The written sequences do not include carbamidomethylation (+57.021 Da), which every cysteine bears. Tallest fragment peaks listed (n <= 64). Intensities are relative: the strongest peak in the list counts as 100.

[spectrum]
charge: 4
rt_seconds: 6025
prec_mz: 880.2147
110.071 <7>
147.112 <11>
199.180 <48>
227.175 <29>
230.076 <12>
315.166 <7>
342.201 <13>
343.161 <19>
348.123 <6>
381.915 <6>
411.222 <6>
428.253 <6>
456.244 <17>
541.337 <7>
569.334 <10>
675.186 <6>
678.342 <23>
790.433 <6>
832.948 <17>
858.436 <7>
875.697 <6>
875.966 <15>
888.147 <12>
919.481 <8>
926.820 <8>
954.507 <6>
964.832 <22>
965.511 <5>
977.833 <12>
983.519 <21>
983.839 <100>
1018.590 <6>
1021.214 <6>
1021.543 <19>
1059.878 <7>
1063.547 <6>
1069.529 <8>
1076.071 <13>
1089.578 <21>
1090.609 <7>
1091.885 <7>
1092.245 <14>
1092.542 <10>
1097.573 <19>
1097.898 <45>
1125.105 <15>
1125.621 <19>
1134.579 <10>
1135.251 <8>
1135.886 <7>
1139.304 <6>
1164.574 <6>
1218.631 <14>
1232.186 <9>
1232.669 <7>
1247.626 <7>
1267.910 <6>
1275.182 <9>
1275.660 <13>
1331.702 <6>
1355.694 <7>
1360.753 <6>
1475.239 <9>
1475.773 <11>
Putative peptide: LLDNLGNDLSNVVDKLEPVLHEGLETVDNTLK with an M+1 precursor
Chance of being right: 45%
Other contenders: LLDNLGN[+0.9840]DLSNVVDKLEPVLHEGLETVDNTLK (25%); LLDNLGNDLSN[+0.9840]VVDKLEPVLHEGLETVDNTLK (20%)
Protein's organism: Homo sapiens | Precursor neutral mass: 3516.830 Da (M+1 peak)
Fragment matches for the leading candidate: {"y1": 147.112, "y7": 790.433, "y8": 919.481, "y10": 1089.578, "y11": 1218.631, "y12": 1355.694, "y12(2+)": 678.342, "y15(2+)": 832.948, "y20(2+)": 1125.105, "y23(2+)": 1275.182, "y24(2+)": 1331.702, "y24(3+)": 888.147, "y27(3+)": 983.519, "y28(3+)": 1021.214, "y30(3+)": 1097.573, "y31(3+)": 1135.251, "b2": 227.175, "b3": 342.201, "b4": 456.244, "b5": 569.334, "a2": 199.180, "a4": 428.253, "a5": 541.337, "parent-NH3(4+)": 875.697, "int(LSN)": 315.166, "int(LDN)": 343.161, "immonium H": 110.071, "y28(3+) isotope": 1021.543}

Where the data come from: Source species: Homo sapiens. Fragmentation: HCD.